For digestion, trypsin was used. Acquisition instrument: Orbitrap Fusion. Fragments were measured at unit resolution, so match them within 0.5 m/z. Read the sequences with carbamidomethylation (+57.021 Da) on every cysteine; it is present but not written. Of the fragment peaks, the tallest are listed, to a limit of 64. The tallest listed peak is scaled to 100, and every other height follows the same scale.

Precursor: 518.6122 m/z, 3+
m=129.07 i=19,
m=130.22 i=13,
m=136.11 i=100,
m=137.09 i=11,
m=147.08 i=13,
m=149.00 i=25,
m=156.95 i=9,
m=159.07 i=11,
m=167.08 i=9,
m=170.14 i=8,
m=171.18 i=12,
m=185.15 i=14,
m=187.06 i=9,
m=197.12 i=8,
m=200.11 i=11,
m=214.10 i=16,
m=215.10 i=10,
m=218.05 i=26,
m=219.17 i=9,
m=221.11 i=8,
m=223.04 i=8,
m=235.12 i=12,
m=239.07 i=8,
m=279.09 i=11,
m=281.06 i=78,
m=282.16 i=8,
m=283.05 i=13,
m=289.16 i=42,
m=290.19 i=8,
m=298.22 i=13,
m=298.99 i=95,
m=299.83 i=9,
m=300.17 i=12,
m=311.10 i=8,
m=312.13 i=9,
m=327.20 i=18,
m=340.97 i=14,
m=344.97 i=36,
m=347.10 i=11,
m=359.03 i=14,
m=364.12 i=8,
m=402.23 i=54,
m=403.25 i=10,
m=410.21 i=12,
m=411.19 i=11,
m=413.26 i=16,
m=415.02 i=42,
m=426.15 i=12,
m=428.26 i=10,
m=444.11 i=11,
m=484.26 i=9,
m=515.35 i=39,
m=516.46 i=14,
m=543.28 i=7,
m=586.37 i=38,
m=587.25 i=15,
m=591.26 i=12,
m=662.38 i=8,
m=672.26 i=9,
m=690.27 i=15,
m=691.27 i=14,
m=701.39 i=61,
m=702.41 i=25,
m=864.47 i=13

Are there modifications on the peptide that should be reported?
No modifications to list.

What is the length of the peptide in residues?
Residues: 14.

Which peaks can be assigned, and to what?
147.08 [y1]; 218.05 [y2]; 289.16 [y3]; 402.23 [y4]; 515.35 [y5]; 586.37 [y6]; 701.39 [y7]; 864.47 [y8]; 214.10 [b2]; 327.20 [b3]; 428.26 [b4]; 543.28 [b5]; 690.27 [b6]; 129.07 [y1-H2O]; 200.11 [y2-H2O]; 197.12 [b2-NH3]; 410.21 [b4-H2O]; 136.11 [imm. Y]; 403.25 [y4 iso1]; 516.46 [y5 iso1]; 587.25 [y6 iso1]; 702.41 [y7 iso1]

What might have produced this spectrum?
* VNLTDFYDAILAAK [99%]

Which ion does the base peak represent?
What appears at m/z 136.11 is imm. Y, namely the immonium ion of tyrosine.

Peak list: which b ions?
b2, b3, b4, b5 and b6.

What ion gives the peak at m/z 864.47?
The signal at m/z 864.47 corresponds to y8, namely the last 8 residues (YDAILAAK), charge 1+.